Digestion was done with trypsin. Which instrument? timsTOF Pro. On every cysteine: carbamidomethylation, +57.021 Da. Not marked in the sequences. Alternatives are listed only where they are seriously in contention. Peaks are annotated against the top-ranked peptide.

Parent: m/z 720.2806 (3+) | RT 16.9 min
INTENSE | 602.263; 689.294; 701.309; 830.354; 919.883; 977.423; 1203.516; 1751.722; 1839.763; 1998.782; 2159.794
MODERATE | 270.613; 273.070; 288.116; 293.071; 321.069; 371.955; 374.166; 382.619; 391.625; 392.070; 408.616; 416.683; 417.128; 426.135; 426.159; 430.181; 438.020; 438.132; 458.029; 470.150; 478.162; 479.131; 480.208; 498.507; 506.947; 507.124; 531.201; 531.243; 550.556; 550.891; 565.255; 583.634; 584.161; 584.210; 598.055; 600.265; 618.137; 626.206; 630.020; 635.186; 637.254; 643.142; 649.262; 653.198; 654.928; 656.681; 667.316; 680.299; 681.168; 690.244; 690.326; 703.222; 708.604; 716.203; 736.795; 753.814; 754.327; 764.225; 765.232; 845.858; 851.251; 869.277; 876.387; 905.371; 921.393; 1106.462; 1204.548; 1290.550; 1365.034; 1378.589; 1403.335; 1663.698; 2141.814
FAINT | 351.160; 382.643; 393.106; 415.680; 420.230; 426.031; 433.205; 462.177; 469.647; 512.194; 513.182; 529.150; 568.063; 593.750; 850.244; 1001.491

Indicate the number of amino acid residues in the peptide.
Its length is 18 residues.

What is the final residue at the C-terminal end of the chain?
That is arginine (R).

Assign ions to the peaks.
y4 600.265
y5 701.309
y5^2+ 351.160
y6 830.354
y6^2+ 415.680
y7 977.423
y8 1106.462
y9 1203.516
y9^2+ 602.263
y10 1290.550
y11^2+ 689.294
y12^2+ 753.814
y15 1751.722
y16^2+ 919.883
y17 1998.782
b2 321.069
b6 653.198
b8 869.277
y7-18^2+ 480.208
y9-17^2+ 593.750
b6-18 635.186
b7-18 764.225
a2 293.071
int(GTE) 288.116
int(PEF) 374.166

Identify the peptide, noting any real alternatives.
CCSSGTESSPEFETCQHR
Estimated probability: 0.99

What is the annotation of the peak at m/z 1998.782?
The peak at m/z 1998.782 comes from y17, that is, the last 17 residues (CSSGTESSPEFETCQHR), charge 1+.

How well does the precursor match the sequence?
m/z calculated: 720.2789. Resulting error: +2.3 ppm.

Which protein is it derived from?
Complement C5-like isoform X1 (LOC113080118, A0A6P6NI62, Carassius auratus), residues 701 to 718.